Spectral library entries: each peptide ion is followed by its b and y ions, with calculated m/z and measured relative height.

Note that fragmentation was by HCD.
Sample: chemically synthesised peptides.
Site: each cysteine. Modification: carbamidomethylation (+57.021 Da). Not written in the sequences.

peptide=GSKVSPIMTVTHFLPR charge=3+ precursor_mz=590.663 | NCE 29
145.061=82 [b2]
175.119=252 [y1]
272.172=175 [y2]
273.156=137 [b3]
335.195=107 [y5²⁺]
335.200=107 [b7²⁺]
372.224=320 [b4]
385.256=157 [y3]
385.719=102 [y6²⁺]
435.253=72 [y7²⁺]
459.256=186 [b5]
485.777=77 [y8²⁺]
532.324=217 [y4]
551.297=158 [y9²⁺]
551.302=158 [b11²⁺]
607.839=80 [y10²⁺]
656.366=715 [y11²⁺]
669.383=359 [y5]
669.393=359 [b7]
693.366=85 [b13²⁺]
699.882=999 [y12²⁺]
749.416=479 [y13²⁺]
749.908=232 [b14²⁺]
770.431=423 [y6]
798.434=138 [b15²⁺]
813.463=112 [y14²⁺]
869.499=170 [y7]
901.481=109 [b9]
970.547=282 [y8]
1101.587=205 [y9]
1101.597=205 [b11]
1214.671=70 [y10]

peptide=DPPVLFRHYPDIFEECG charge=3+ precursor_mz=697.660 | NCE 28
213.087=265 [b2]
236.070=999 [y2]
310.140=66 [b3]
365.113=72 [y3]
409.208=64 [b4]
481.764=22 [b8²⁺]
522.292=42 [b5]
563.296=158 [b9²⁺]
611.822=450 [b10²⁺]
641.224=22 [y5]
669.336=405 [b11²⁺]
725.878=400 [b12²⁺]
799.412=299 [b13²⁺]
825.462=24 [b7]
863.933=591 [b14²⁺]
928.454=545 [b15²⁺]
939.946=207 [y15²⁺]
962.521=48 [b8]
966.387=17 [y8]
1125.584=193 [b9]
1222.637=36 [b10]

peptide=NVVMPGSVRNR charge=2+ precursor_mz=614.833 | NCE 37
175.119=156 [y1]
214.119=999 [b2]
289.162=39 [y2]
313.187=555 [b3]
316.185=6 [y5²⁺]
393.222=366 [y7²⁺]
444.228=15 [b4]
445.263=11 [y3]
458.743=168 [y8²⁺]
508.277=165 [y9²⁺]
557.811=72 [y10²⁺]
598.302=11 [b6]
631.363=14 [y5]
688.385=41 [y6]
785.438=511 [y7]
916.478=177 [y8]
940.503=18 [b9]
1015.547=140 [y9]
1054.546=21 [b10]